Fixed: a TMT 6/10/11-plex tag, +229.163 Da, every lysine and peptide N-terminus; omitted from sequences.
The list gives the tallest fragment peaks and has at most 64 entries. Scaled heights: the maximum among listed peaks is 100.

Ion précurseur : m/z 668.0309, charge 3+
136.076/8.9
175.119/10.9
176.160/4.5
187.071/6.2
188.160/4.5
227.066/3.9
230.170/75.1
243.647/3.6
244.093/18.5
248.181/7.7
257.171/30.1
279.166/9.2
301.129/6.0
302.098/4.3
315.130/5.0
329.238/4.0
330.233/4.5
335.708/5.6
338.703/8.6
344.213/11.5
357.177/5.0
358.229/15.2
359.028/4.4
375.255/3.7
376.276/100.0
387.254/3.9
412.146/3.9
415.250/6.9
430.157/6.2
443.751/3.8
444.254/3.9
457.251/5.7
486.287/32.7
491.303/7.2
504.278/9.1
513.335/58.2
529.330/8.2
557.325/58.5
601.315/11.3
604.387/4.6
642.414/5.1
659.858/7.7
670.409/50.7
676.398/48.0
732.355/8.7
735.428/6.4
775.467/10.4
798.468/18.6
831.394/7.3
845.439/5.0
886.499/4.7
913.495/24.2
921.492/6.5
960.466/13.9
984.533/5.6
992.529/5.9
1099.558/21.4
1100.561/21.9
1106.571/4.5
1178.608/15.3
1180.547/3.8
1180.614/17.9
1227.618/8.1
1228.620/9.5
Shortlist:
1. QQALQDADQVYHK, 99%
Chemical formula: C82[13C]8H142N22[15N]2O27
Calculated mass: 2001.0685 Da
Mass error: +1.2 ppm
Explained intensity: 75%
Bonds covered: 12 of 12
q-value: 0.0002
Protein match: Nedd8-activating enzyme E1 regulatory subunit (APP-BP1, Q9VTE9)
Protein's organism: Drosophila melanogaster
Measured neutral mass: 2001.071 Da
Stretches of unproven order: none
Peak annotations:
| m/z | ion |
|---|---|
| 136.076 | imm. Y |
| 187.071 | internal-DA |
| 230.170 | intact tag |
| 244.093 | internal-QD |
| 257.171 | y2++ |
| 301.129 | internal-YH |
| 302.098 | internal-DAD |
| 315.130 | internal-QDA |
| 330.233 | a1 |
| 338.703 | y3++ |
| 357.177 | internal-LQD |
| 358.229 | b1 |
| 376.276 | y1 |
| 430.157 | internal-QDAD |
| 443.751 | y5-NH3++ |
| 444.254 | y5-NH3++ iso1 |
| 486.287 | b2 |
| 513.335 | y2 |
| 529.330 | a3 |
| 557.325 | b3 |
| 642.414 | a4 |
| 670.409 | b4 |
| 676.398 | y3 |
| 775.467 | y4 |
| 798.468 | b5 |
| 886.499 | y5-NH3 |
| 913.495 | b6 |
| 984.533 | b7 |
| 1099.558 | b8 |
| 1100.561 | b8 iso1 |
| 1227.618 | b9 |
| 1228.620 | b9 iso1 |

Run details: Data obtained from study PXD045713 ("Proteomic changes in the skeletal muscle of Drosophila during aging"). The origin of the sample is Drosophila melanogaster. Experimental condition: run type: fraction series; strain: w1118; material: thorax (skeletal muscle), male; mixed conditions: age 1 week and 8 weeks; fraction: 11. Digestion was done with trypsin. The instrument was Orbitrap Fusion, and the fragmentation method was HCD.